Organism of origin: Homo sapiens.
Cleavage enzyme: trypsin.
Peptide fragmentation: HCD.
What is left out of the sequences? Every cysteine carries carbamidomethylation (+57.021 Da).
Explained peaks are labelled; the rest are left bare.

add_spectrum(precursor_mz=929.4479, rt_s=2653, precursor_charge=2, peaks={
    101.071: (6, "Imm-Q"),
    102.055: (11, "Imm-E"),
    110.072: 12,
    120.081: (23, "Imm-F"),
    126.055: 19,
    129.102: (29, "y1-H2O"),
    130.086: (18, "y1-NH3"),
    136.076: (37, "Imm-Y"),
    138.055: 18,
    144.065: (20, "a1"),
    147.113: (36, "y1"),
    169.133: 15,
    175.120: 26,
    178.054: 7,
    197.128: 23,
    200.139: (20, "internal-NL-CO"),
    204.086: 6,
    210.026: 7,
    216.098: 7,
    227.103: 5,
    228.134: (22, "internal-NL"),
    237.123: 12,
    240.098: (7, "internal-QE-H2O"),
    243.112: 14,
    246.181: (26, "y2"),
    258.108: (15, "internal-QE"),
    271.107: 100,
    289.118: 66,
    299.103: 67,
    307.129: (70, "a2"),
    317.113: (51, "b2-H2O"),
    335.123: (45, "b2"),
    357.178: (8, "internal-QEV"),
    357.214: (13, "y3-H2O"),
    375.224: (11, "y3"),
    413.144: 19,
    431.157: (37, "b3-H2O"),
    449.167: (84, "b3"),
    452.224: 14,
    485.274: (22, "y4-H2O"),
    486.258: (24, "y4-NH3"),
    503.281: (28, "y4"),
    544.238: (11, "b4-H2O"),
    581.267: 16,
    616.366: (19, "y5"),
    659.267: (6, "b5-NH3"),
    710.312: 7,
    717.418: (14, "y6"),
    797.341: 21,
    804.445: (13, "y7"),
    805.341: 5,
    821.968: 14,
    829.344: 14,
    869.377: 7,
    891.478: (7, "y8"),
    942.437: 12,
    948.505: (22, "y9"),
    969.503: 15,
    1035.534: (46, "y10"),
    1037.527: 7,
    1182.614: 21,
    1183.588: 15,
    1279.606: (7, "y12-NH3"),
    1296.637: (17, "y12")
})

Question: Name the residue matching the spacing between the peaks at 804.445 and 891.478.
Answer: The gap equals 87.033 and corresponds to serine (S), which has a residue mass of 87.032.

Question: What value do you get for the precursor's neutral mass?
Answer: From (m/z − 1.00728) × 2 we get 1856.881 Da.

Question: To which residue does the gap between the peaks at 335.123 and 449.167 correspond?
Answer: Gap of 114.044 observed, consistent with residue mass 114.043 for asparagine (N).

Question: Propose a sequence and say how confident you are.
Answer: [Acetyl]-EYNLNFSGSSTIQEVK
Reliability: very strong, 99%

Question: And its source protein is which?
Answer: FAS-associated factor 1 (FAF1, Q9UNN5), residues 206 to 221.

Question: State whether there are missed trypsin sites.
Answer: It has none.